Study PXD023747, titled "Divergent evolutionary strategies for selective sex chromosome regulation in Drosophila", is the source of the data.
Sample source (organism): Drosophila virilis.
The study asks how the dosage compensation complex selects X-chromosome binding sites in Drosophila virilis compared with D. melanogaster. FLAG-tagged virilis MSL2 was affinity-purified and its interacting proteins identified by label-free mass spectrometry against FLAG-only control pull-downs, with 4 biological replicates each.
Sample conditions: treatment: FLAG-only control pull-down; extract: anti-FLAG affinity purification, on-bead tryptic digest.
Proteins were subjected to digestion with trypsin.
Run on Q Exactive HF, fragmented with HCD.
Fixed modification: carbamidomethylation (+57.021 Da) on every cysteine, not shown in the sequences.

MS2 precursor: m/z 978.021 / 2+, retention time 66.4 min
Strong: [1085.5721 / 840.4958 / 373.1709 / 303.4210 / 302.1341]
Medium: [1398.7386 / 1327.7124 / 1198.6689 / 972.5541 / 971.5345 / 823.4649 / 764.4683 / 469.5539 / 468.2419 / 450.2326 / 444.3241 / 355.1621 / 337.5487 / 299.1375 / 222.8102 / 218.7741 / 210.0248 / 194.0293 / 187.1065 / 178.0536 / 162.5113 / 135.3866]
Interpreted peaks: {"187.1065": "b2", "302.1341": "b3", "355.1621": "b4-18", "373.1709": "b4", "444.3241": "y4", "468.2419": "b5-18", "823.4649": "y8-17", "840.4958": "y8", "971.5345": "y9", "1085.5721": "y10", "1198.6689": "y11", "1327.7124": "y12", "1398.7386": "y13"}
Best candidate: SVDAIAAELNMPGNQLLAK (near certain)
PTMs: none
Chemical formula: C84H143N23O28S
Calculated mass: 1954.0194 Da
Matched intensity: 63%
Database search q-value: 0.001
Source protein: RNA cytidine acetyltransferase (Dvir\GJ15181, B4MD85)
Species: Drosophila virilis
Measured neutral mass: 1954.027 Da
Order not shown by the fragments: S1-V2, I5-A6, P12-Q15, L16-K19